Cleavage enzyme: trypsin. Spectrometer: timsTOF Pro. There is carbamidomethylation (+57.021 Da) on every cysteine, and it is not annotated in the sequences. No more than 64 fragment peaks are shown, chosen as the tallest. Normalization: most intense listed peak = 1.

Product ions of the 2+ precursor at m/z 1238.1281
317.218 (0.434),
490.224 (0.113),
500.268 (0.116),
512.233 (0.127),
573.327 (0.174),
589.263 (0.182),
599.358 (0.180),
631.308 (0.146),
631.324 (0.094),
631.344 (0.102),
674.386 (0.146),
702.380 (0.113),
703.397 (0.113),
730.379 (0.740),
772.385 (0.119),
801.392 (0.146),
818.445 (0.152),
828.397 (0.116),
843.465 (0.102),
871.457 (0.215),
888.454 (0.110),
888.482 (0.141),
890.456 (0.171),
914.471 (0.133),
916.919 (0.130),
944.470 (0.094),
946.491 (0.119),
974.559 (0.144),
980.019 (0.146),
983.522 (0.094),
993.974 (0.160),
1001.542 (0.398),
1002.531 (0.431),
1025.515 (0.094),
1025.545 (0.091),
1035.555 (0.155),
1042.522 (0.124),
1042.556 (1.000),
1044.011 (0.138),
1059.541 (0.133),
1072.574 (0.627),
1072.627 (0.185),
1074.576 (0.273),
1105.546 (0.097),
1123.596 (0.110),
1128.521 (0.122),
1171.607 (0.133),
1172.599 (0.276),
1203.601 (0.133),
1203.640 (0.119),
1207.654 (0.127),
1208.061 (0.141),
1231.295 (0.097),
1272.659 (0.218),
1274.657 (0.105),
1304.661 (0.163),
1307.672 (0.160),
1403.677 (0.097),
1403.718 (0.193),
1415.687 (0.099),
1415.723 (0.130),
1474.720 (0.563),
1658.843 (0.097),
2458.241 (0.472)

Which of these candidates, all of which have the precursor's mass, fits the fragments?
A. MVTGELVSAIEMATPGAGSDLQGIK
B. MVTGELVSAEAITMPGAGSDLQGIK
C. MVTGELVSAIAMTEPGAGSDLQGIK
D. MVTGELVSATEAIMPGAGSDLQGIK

It's C: MVTGELVSAIAMTEPGAGSDLQGIK. Matching b and y ions: 10 for A, 9 for B, 16 for C and 8 for D.

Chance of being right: 99%
Peak labels:
y3: 317.22
b6: 631.31
b7: 730.38
y9-NH3: 871.46
b9: 888.45
y9: 888.48
y19-NH3++: 914.47
b10-H2O: 983.52
b10: 1001.54
y11-NH3: 1025.52
y11: 1042.56
b11: 1072.57
y12: 1171.61
y24++: 1172.60
b12: 1203.60
y13: 1272.66
b13: 1304.66
y14: 1403.68
b14-H2O: 1415.69
y15: 1474.72
b17: 1658.84